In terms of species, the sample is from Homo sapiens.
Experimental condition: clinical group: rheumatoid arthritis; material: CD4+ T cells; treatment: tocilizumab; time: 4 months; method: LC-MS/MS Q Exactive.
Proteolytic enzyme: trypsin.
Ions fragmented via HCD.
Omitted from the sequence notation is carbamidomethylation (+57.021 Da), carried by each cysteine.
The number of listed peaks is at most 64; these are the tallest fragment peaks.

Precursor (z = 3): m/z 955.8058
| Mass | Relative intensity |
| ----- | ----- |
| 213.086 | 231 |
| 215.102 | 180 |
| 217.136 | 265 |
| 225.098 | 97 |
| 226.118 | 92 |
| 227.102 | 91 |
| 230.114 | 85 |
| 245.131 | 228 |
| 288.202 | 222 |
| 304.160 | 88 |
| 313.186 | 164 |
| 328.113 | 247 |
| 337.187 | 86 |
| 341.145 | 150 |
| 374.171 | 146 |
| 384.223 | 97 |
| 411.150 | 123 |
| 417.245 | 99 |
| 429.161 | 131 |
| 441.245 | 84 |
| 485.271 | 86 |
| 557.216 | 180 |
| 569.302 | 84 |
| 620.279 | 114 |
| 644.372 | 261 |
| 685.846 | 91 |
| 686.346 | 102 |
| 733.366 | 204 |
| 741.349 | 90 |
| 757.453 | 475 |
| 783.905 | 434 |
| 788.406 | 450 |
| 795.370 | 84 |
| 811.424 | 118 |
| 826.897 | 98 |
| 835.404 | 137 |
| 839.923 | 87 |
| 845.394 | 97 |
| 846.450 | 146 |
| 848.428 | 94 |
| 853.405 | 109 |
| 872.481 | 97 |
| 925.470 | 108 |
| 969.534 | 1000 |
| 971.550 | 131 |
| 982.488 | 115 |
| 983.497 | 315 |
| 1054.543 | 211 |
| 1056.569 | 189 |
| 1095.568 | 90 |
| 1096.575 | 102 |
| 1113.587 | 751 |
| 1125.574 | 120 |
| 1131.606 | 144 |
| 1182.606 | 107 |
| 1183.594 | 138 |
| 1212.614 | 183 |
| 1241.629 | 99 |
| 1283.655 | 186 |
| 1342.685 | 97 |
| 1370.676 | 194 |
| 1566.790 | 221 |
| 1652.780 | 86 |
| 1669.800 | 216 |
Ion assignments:
288.20,y2 +LR
417.25,y3 +E
644.37,y6 +GAV
757.45,y7 +L
872.48,y8 +D
969.53,y9 +P
485.27,y9++
1056.57,y10 +S
1113.59,y11 +G
1342.69,y13 +TQ
1669.80,y16 +PDD
835.40,y16++
313.19,b3 +ALQ
384.22,b4 +A
441.25,b5 +G
569.30,b6 +Q
811.42,b8 +LE
925.47,b9 +N
1095.57,y11-H2O
1652.78,y16-NH3
826.90,y16-NH3++
213.09,PD internal
230.11,TQ internal
328.11,PDD internal
429.16,PDDT internal
557.22,PDDTQ internal
1096.58,y11-H2O M+1
Candidates, best first:
- ALQAGQLENQAAPDDTQGSPDLGAVELR as its M+1 isotope: fairly confident, 90%
PTMs: none | Molecular formula: C119H194N36O46 | Monoisotopic mass: 2863.3948 Da | Bond coverage: 16 of 27 | Observed mass: 2864.396 Da (M+1 peak) | Residues the ladder does not order: A1-Q3, L7-E8, Q10-A12, P13-D15, T16-Q17, G23-V25, L27-R28